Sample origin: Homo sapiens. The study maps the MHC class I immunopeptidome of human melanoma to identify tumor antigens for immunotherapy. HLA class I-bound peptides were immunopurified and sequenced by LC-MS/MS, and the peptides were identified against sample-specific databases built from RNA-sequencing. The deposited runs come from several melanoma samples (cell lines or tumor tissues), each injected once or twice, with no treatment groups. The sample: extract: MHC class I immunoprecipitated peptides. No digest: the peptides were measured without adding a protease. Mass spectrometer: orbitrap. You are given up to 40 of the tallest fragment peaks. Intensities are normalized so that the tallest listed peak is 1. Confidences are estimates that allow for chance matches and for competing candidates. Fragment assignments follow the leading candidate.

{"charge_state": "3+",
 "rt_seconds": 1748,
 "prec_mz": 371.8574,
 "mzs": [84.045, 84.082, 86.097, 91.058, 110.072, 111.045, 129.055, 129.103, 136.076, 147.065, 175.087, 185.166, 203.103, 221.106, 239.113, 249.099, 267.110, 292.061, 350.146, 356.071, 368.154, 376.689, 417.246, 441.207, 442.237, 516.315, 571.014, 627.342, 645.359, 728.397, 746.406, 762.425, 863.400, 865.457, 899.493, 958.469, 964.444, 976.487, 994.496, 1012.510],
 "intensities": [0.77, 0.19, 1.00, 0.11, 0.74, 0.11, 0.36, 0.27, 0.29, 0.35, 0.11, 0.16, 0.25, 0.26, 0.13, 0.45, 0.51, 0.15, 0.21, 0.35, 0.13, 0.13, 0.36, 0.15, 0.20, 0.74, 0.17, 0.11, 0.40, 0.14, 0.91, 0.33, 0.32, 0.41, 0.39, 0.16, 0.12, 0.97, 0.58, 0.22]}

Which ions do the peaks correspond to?
y3 417.246
y4 516.315
y5 645.359
y6 746.406
y7++ 442.237
y8 1012.510
b3 368.154
y5-H2O 627.342
y6-H2O 728.397
y7-H2O 865.457
y8-H2O 994.496
b3-H2O 350.146
b8-H2O 964.444
a2 203.103
int. HT-H2O 221.106
int. HT 239.113
int. EH-H2O 249.099
int. EH 267.110
immonium E-H2O 84.045
immonium L/I 86.097
immonium H 110.072

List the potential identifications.
TEHTEVREI [99%]

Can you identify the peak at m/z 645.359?
The peak at m/z 645.359 comes from y5, that is, the last 5 residues (EVREI), charge 1+.

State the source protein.
Abnormal spindle-like microcephaly-associated protein (ASPM, Q8IZT6), residues 591 to 599.

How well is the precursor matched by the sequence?
Calculated m/z: 371.8560; error: +3.7 ppm.